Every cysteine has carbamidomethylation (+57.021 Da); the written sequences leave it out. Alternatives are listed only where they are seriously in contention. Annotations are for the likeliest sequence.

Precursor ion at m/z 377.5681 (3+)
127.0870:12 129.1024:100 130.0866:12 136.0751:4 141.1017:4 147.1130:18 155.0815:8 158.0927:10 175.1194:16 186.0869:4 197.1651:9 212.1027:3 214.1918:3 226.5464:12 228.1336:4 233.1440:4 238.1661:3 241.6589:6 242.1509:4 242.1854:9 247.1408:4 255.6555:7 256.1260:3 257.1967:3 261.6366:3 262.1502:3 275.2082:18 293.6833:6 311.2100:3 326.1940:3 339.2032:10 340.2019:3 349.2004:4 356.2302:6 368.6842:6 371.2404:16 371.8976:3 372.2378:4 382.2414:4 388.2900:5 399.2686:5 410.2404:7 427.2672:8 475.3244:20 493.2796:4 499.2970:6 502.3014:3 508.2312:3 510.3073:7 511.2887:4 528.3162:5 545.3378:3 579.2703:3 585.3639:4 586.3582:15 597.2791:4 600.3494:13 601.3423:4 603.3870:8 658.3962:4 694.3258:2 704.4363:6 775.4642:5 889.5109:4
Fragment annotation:
147.1130  y1 +K
275.2082  y2 +K
388.2900  y3 +L
475.3244  y4 +S
238.1661  y4^2
603.3870  y5 +Q
704.4363  y6 +T
775.4642  y7 +A
889.5109  y8 +N
242.1854  b2 +KI
356.2302  b3 +N
427.2672  b4 +A
528.3162  b5 +T
129.1024  y1-H2O
130.0866  y1-NH3
257.1967  y2-H2O
586.3582  y5-NH3
293.6833  y5-NH3^2
339.2032  b3-NH3
410.2404  b4-NH3
510.3073  b5-H2O
511.2887  b5-NH3
255.6555  b5-H2O^2
214.1918  a2
Possible identities:
* KINATQSLKK, probability 99%
Chemical formula: C49H91N15O15
Precursor mass error: +0.5 ppm
Protein: ATP synthase gamma chain (atpG, H9UB86)
Species: Fervidobacterium pennivorans
Order not fixed by the main ion series: K1-I2

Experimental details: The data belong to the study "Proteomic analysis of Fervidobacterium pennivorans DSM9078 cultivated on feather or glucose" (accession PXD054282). The sample was obtained from Fervidobacterium pennivorans DSM 9078. Sample conditions: strain: DSM 9078; genome: CP003260. Enzymatic digestion was performed using trypsin. The data come from Orbitrap Exploris 480.